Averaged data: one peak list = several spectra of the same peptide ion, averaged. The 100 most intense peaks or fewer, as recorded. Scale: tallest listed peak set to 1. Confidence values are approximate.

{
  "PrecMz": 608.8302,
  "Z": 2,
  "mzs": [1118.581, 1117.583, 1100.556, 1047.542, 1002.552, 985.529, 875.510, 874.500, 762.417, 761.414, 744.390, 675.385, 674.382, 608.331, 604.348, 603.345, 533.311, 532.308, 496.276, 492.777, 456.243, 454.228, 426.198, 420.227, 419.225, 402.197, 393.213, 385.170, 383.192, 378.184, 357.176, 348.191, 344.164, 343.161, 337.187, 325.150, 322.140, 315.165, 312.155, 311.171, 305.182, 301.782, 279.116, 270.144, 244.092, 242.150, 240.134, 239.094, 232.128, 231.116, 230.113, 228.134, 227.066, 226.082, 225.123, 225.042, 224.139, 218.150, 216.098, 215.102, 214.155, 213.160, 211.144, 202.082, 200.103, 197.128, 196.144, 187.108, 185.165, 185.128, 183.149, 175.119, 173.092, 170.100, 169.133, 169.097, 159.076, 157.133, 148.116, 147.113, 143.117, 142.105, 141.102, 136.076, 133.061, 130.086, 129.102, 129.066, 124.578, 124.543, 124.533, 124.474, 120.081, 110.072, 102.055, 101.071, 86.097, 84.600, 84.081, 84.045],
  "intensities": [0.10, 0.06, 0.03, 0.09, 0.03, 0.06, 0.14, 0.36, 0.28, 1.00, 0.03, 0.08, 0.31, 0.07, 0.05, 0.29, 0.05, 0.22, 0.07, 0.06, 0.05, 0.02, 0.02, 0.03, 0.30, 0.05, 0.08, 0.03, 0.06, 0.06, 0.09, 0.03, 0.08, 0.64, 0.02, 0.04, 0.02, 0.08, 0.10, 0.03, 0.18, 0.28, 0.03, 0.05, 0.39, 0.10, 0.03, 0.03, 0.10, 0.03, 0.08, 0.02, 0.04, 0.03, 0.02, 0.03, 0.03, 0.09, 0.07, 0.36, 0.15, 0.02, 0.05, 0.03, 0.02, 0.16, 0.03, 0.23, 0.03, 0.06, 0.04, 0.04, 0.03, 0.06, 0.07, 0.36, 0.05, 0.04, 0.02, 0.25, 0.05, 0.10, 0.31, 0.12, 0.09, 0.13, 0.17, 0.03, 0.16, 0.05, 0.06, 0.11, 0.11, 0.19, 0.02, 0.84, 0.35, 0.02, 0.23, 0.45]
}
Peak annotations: 84.045 is Q-NH3 immonium; 84.081 is K-NH3 immonium; 86.097 is L/I immonium; 101.071 is Q immonium; 129.102 is y1-H2O; 130.086 is y1-NH3; 147.113 is y1; 148.116 is y1 iso1; 157.133 is int. AL-CO; 159.076 is int. SA; 185.128 is int. AL; 187.108 is a2; 202.082 is int. NS; 214.155 is int. QL-CO; 215.102 is b2; 216.098 is int. DQ-CO; 218.150 is y2; 228.134 is int. LN; 230.113 is int. SAA; 242.150 is int. QL; 244.092 is int. DQ; 305.182 is y3; 315.165 is a3; 325.150 is b3-H2O; 343.161 is b3; 344.164 is b3 iso1; 357.176 is int. DQL; 402.197 is y4-NH3; 419.225 is y4; 420.227 is y4 iso1; 456.243 is b4; 492.777 is y10-H2O²⁺; 532.308 is y5; 533.311 is y5 iso1; 603.345 is y6; 604.348 is y6 iso1; 674.382 is y7; 675.385 is y7 iso1; 744.390 is y8-NH3; 761.414 is y8; 762.417 is y8 iso1; 874.500 is y9; 875.510 is y9 iso1; 985.529 is y10-NH3; 1002.552 is y10; 1100.556 is y11-NH3; 1117.583 is y11
Top candidate: VDQLSAALNSAK [high, 99%]
Modifications: none
Formula: C51H89N15O19
Calculated mass: 1215.6459 Da
Intensity explained: 69%
Backbone bonds with an ion: 11 of 11
Protein's organism: Escherichia coli
Order not fixed by the main ion series: none

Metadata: Organism of origin: Escherichia coli. Spectra were acquired by HCD fragmentation.